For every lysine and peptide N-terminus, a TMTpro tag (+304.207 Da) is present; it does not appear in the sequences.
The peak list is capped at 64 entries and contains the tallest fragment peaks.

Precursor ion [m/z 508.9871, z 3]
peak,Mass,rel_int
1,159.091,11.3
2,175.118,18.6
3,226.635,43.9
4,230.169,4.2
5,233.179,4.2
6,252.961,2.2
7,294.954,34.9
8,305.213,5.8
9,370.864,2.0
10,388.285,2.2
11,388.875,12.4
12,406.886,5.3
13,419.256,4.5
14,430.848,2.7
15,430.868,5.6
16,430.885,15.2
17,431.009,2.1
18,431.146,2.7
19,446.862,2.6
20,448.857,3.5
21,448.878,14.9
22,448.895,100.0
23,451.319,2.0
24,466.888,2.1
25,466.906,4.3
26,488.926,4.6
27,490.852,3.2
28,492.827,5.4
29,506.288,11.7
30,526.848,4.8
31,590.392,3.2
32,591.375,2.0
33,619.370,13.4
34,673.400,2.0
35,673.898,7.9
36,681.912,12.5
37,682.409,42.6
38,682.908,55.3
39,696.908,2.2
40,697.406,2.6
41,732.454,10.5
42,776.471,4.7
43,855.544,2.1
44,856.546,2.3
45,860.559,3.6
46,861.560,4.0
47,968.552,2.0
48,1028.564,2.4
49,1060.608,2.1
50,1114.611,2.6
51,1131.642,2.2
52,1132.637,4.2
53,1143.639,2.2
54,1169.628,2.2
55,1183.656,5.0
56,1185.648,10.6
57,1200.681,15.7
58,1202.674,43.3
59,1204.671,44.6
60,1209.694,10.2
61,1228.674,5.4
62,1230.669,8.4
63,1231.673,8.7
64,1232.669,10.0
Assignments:
y1 175.118
b3 619.370
b2 506.288
imm(W) 159.091
b4 732.454
whole tag 305.213
y3-NH3 776.471
b1 419.256
y2-NH3 590.392
a3 591.375
Peptide: NSLLWKR
Posterior probability: 0.90
PTMs: only the fixed ones
Molecular formula: C58[13C]14H119N15[15N]4O16
Calculated mass: 1523.9433 Da
Matched intensity: 12%
Backbone bonds with an ion: 5 of 6
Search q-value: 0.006
Protein: Titin (Ttn, A2ASS6)
Protein's organism: Mus musculus

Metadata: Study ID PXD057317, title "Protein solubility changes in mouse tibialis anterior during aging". This one is from Mus musculus. The peptides result from digestion with trypsin. Spectra from Orbitrap Exploris 480, fragmentation method HCD.